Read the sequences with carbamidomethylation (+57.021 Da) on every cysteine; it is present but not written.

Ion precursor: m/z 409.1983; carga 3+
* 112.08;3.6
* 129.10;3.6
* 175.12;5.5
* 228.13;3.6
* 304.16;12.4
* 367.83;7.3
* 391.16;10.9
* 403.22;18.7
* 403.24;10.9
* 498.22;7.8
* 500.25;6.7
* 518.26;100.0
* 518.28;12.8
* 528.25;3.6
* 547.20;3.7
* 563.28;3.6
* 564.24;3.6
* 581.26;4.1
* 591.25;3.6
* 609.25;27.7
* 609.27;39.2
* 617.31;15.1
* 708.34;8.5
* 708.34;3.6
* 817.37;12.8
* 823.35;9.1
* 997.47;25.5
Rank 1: LHDDQVDVER (prob. 0.90)
Modified residues: none; Formula: C50H80N16O20; Precursor error: -0.3 ppm; Explained intensity: 53%; Cleavages seen: 4 of 9; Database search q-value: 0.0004; Precursor neutral mass: 1224.573 Da
Peak annotations: 304.16 = y2; 518.26 = y4; 617.31 = y5; 609.27 = b5; 708.34 = b6; 823.35 = b7; 500.25 = y4-H2O; 591.25 = b5-H2O

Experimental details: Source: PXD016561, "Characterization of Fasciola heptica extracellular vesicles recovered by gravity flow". Sample origin: Fasciola hepatica. For digestion, trypsin was used.